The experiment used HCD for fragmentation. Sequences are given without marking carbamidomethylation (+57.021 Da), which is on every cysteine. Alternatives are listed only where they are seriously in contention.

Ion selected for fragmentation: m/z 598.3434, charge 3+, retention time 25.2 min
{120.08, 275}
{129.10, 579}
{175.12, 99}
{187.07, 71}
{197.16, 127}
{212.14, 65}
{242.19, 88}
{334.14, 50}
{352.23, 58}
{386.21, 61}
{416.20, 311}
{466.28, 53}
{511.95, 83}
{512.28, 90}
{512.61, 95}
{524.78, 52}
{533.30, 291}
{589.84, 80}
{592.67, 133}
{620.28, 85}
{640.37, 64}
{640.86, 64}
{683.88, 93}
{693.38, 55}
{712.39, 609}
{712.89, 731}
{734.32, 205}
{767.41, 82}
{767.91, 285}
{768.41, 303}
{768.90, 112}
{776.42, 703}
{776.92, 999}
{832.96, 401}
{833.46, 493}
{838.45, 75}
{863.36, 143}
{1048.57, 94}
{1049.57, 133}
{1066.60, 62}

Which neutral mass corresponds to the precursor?
1792.008 Da, found by subtracting 1.00728 from the m/z and multiplying the difference by 3.

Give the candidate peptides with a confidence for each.
KIQGSTIPINQARPNR
Est. probability: 99%

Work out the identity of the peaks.
175.12: y1; 242.19: b2; 352.23: b3-H2O; 386.21: y3; 524.78: y9-NH3(2+); 533.30: y9(2+); 589.84: y10(2+); 592.67: parent-NH3(3+); 640.37: y11(2+); 640.86: y11(2+) 13C; 683.88: y12(2+); 712.39: y13(2+); 712.89: y13(2+) 13C; 767.91: y14-NH3(2+); 768.41: y14-NH3(2+) 13C; 776.42: y14(2+); 776.92: y14(2+) 13C; 832.96: y15(2+); 833.46: y15(2+) 13C; 1048.57: y9-NH3

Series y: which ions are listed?
y1, y3, y9, y10, y11, y12, y13, y14 and y15.

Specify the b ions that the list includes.
b2.